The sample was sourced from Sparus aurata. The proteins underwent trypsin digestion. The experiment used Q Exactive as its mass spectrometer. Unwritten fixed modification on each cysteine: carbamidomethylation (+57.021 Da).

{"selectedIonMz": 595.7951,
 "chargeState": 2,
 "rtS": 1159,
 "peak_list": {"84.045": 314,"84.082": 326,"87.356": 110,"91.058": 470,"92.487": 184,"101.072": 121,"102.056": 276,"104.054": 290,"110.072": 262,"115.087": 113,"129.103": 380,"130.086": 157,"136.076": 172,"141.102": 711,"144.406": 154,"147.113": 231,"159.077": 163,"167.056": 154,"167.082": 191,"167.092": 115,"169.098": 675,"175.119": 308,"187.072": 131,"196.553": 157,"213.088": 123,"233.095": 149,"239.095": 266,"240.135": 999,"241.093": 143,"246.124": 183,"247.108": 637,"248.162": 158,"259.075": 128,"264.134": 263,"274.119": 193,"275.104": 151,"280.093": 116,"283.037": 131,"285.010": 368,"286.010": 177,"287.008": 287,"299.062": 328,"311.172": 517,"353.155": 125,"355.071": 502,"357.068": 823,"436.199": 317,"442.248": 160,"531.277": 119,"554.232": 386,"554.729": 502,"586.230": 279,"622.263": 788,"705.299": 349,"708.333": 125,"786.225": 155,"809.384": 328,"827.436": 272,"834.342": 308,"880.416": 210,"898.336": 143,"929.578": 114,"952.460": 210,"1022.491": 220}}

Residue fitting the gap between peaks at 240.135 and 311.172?
The gap is 71.037, which matches alanine (A), residue mass 71.037.

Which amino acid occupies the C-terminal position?
That is lysine (K).

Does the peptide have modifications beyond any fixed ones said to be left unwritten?
Modifications to report: none.

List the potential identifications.
PAAAATSCAAATK
Match probability: 99%

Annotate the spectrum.
Imm-K-NH3 84.08, y1-H2O 129.10, y1-NH3 130.09, a2 141.10, y1 147.11, b2 169.10, b3 240.14, y2 248.16, b4 311.17, y7 708.33, y8 809.38, y9 880.42, y11 1022.49

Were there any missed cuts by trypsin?
It has none.